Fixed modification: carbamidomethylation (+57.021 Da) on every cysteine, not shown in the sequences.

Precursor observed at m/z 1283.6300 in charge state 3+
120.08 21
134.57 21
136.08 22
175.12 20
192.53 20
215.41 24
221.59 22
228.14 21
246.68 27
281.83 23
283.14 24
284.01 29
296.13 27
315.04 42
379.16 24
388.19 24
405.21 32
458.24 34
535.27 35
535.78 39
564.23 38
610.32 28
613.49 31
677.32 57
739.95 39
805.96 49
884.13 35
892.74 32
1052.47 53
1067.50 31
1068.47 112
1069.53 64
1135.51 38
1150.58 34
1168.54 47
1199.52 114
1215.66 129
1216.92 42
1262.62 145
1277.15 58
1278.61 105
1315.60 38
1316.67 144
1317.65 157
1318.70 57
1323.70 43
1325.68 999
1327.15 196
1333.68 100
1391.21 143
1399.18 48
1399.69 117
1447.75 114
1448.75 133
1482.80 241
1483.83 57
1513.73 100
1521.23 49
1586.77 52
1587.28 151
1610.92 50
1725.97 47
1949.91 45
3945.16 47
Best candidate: SPSEYLM[+15.9949]MLMPPSQEEEKDKPVAPSNVLSMAQLR [45%]; or SPSEYLMM[+15.9949]LMPPSQEEEKDKPVAPSNVLSMAQLR [45%]
Protein: DNA-directed RNA polymerase III subunit RPC5 (POLR3E, Q9NVU0) | Location: 241-274 | Organism: Homo sapiens | Precursor neutral mass: 3847.868 Da
Annotation for the leading candidate:
imm. Y 136.08
y1 175.12
b5 564.23
b6 677.32
y15^2 805.96
b9 1068.47
b10-64 1135.51
b10 1199.52
y11 1215.66
y23^2 1277.15
y24-18^2 1316.67
y24^2 1325.68
y25^2 1391.21
y26^2 1447.75
y14 1482.80
y28^2 1586.77
y28^2 iso1 1587.28
y15 1610.92
y16 1725.97

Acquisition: The sample originates from Homo sapiens. Digest: trypsin. The experiment used HCD for fragmentation.